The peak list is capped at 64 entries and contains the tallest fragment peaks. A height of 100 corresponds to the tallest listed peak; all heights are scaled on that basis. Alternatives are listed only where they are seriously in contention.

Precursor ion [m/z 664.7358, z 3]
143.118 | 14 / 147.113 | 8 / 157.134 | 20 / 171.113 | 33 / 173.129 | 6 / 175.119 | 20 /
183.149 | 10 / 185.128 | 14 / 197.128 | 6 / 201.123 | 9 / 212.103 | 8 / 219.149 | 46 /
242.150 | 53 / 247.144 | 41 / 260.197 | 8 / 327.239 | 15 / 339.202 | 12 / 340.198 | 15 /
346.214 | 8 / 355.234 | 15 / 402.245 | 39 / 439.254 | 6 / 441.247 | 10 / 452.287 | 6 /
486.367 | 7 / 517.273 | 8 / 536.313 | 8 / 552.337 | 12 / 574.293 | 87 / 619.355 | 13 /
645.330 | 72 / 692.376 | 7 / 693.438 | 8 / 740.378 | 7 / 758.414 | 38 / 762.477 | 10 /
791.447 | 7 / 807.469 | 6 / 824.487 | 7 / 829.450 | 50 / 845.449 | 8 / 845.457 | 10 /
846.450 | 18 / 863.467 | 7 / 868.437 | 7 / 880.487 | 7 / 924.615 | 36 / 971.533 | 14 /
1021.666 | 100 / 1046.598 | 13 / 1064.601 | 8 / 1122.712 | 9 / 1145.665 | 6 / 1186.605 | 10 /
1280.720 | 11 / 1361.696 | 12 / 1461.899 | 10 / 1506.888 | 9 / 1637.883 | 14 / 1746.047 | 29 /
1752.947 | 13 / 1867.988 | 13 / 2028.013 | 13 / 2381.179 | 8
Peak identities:
* 147.113 = y1 +K
* 260.197 = y2 +L
* 486.367 = y4 +IL
* 924.615 = y8
* 1021.666 = y9 +P
* 1122.712 = y10 +T
* 1461.899 = y13 +PNK
* 1746.047 = y16 +VAN
* 247.144 = b2 +VF
* 346.214 = b3 +V
* 971.533 = b9
* 219.149 = a2
* 340.198 = int. PNK
* 439.254 = int. PILD
* 441.247 = int. PNKT
* 552.337 = int. PILDI
Leading candidate: VFVANPNKTPPILDILLK
ID confidence: high
Elemental formula: C95H158N22O24
Theoretical neutral mass: 1991.1819 Da
Organism: Nematostella vectensis
Neutral mass: 1991.186 Da
Residues whose order the peaks leave open: V1-F2, A4-N5, P6-K8, P11-D14

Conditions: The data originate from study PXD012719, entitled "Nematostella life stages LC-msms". Sampled organism(s): Nematostella vectensis. For digestion, trypsin was used. The mass spectrometer used for acquisition was Q Exactive. Multiply charged fragments may be listed at their singly charged m/z, since the data were charge-deconvoluted.